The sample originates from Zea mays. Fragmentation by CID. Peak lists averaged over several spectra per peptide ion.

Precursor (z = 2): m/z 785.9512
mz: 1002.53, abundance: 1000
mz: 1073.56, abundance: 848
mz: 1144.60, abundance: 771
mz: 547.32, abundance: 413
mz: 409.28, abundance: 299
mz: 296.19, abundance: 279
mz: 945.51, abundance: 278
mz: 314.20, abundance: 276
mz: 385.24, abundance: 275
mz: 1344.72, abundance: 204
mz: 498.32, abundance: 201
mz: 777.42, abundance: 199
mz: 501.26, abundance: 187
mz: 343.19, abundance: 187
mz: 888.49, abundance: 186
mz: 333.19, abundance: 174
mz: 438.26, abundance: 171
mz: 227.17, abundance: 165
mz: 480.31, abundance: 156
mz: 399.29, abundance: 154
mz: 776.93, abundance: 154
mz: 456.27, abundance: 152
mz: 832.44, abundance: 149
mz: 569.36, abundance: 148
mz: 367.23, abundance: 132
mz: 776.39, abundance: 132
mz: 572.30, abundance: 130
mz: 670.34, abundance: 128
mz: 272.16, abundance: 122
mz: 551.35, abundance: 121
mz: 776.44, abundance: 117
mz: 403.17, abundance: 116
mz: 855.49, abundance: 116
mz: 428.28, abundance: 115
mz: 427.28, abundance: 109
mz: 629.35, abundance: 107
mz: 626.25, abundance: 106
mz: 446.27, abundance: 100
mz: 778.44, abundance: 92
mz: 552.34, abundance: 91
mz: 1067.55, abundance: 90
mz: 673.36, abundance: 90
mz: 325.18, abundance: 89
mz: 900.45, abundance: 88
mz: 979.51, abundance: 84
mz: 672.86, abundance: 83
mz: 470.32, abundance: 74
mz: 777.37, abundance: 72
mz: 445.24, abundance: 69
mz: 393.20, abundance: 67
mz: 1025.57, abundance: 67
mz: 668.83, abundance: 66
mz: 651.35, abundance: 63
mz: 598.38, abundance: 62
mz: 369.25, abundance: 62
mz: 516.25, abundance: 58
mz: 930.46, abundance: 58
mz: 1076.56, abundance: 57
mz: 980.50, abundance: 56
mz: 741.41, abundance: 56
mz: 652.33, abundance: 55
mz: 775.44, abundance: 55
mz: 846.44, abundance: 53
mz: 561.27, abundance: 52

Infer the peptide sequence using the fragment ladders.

The precursor sits at m/z 785.9512 with charge 2+, so the neutral mass is 1569.888 Da.

Reading from the C-terminal end, the y series starts at water plus a proton (19.018):
y2 333.19: +314.17 = a gap (could be K + W, in either order)
y3 446.27: +113.08 = L/I
y4 547.32: +101.05 = T
y ion 888.49: +341.17 = a gap (residues unknown)
y ion 945.51: +57.02 = G
y ion 1002.53: +57.02 = G
y ion 1073.56: +71.03 = A
y ion 1144.60: +71.04 = A
y ion 1344.72: +200.12 = a gap (could be L/I + S, or T + V, in either order)
Interval from the last y ion to the full peptide (MH+): 226.18 = a gap consistent with L/I + L/I

b ions in order from the N-terminus, measured from a proton (1.007):
b2 227.17: +226.16 = a gap consistent with L/I + L/I
b3 314.20: +87.03 = S
b4 427.28: +113.08 = L/I
b5 498.32: +71.04 = A
b6 569.36: +71.04 = A

That gives {226.16}SLAAGG{341.17}TL{314.17}; these steps do not settle the rest. L is written for L/I.

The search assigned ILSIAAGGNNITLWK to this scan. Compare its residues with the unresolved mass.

IL accounts for the 226.16 gap (calc. 226.168).
NNI accounts for the 341.17 gap (calc. 341.170).
WK accounts for the 314.17 gap (calc. 314.174).
Calculated mass 1569.888 Da; observed 1569.888 Da.

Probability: 99%
Peak annotations: 1002.53 [y9], 1073.56 [y10], 1144.60 [y11], 547.32 [y4], 409.28 [b4-H2O], 296.19 [b3-H2O], 945.51 [y8], 314.20 [b3], 385.24 [LSIA internal], 1344.72 [y13], 498.32 [b5], 777.42 [prec-NH3^2], 343.19 [SIAA internal], 888.49 [y7], 333.19 [y2], 227.17 [b2], 480.31 [b5-H2O], 399.29 [a4], 776.93 [prec-H2O^2], 569.36 [b6], 272.16 [SIA internal], 551.35 [b6-H2O], 427.28 [b4], 629.35 [y12^2], 446.27 [y3], 673.36 [y13^2+i], 672.86 [y13^2]